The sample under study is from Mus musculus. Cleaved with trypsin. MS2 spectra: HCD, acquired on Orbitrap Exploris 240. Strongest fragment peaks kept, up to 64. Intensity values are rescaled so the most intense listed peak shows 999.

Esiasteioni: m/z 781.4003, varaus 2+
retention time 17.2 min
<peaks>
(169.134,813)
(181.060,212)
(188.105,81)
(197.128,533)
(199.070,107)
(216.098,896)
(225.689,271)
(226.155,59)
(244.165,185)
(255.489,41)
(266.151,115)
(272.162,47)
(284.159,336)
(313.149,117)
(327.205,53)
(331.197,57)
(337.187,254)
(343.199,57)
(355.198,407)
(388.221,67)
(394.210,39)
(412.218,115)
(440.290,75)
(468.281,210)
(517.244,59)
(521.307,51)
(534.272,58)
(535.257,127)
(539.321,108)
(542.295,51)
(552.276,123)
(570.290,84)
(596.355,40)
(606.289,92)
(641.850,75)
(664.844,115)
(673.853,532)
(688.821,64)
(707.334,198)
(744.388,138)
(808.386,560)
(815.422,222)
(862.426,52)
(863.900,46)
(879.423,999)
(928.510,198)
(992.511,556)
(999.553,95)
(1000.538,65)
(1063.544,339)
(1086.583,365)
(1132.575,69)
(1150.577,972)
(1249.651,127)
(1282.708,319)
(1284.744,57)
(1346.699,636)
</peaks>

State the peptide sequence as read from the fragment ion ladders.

The precursor, m/z 781.4003 with charge state 2+, has neutral mass 1560.786 Da.

y series, C-terminal residue first, counted from water plus a proton (19.018):
y2 244.165: +225.147 = a gap consistent with K + P
y3 331.197: +87.032 = S
y4 388.221: +57.024 = G
y5 535.257: +147.036 = M(+15.99)
y6 606.289: +71.032 = A
y7 707.334: +101.045 = T
y8 808.386: +101.052 = T
y9 879.423: +71.037 = A
y10 992.511: +113.088 = L/I
y11 1063.544: +71.033 = A
y12 1150.577: +87.033 = S
y13 1249.651: +99.074 = V
y14 1346.699: +97.048 = P
End of the y ladder to MH+: 215.09 = a gap consistent with N + T, or Q + S

Start at 1.007 (a proton) and follow the b series from the N-terminus:
b2 216.098: +215.091 = a gap consistent with N + T, or Q + S
b3 313.149: +97.051 = P
b4 412.218: +99.069 = V
b6 570.290: +158.072 = a gap consistent with A + S, or G + T

These singly charged ions give only part of the sequence: <gap 215.091>PVSALATTAM(ox)GS<gap 225.147>. Any L could be I.

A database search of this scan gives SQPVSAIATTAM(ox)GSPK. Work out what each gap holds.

215.091 Da is SQ, whose residues add up to 215.091.
225.147 Da is PK, whose residues add up to 225.148.
Calculated mass 1560.782 Da; observed 1560.786 Da.

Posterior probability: 0.99
Ions assigned: 169.134 [internal-PV-28] | 188.105 [a2] | 197.128 [internal-PV] | 199.070 [b2-17] | 216.098 [b2] | 226.155 [y2-18] | 244.165 [y2] | 266.151 [internal-PVS-18] | 272.162 [internal-SAI] | 284.159 [internal-PVS] | 313.149 [b3] | 331.197 [y3] | 343.199 [internal-SAIA] | 355.198 [internal-PVSA] | 388.221 [y4] | 394.210 [b4-18] | 412.218 [b4] | 468.281 [internal-PVSAI] | 517.244 [y5-18] | 535.257 [y5] | 539.321 [internal-PVSAIA] | 542.295 [a6] | 552.276 [b6-18] | 570.290 [b6] | 606.289 [y6] | 641.850 [y14-64^2+] | 664.844 [y14-18^2+] | 673.853 [y14^2+] | 707.334 [y7] | 744.388 [y8-64] | 808.386 [y8] | 815.422 [y9-64] | 879.423 [y9] | 928.510 [y10-64] | 992.511 [y10] | 999.553 [y11-64] | 1063.544 [y11] | 1086.583 [y12-64] | 1132.575 [y12-18] | 1150.577 [y12] | 1249.651 [y13] | 1282.708 [y14-64] | 1346.699 [y14]